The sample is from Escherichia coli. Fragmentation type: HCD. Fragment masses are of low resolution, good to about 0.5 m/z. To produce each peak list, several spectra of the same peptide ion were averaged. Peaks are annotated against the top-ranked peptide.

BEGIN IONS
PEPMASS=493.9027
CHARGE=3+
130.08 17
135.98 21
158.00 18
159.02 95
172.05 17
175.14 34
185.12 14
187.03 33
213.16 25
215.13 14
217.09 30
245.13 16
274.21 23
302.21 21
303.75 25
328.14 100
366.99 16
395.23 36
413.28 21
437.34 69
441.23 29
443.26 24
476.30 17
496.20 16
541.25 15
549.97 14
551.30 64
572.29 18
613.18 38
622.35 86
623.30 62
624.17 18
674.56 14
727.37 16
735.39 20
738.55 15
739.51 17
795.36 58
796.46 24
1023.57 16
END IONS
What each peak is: imm(Y) = 135.98, imm(W) = 159.02, y(1) = 175.14, a(2) = 217.09, b(2) = 245.13, y(2) = 274.21, y(3) = 437.34, b(5) = 572.29, y(4) = 623.30, y(4) M+1 = 624.17, y(6) = 795.36, y(6) M+1 = 796.46, y(8) = 1023.57
Match: MLPDDIGDWYVR - confident
Mods: none; Theoretical neutral mass: 1478.6864 Da; Backbone bonds with an ion: 8 of 11; From protein: Multidrug efflux pump subunit AcrB (acrB, P31224); Location: 781-792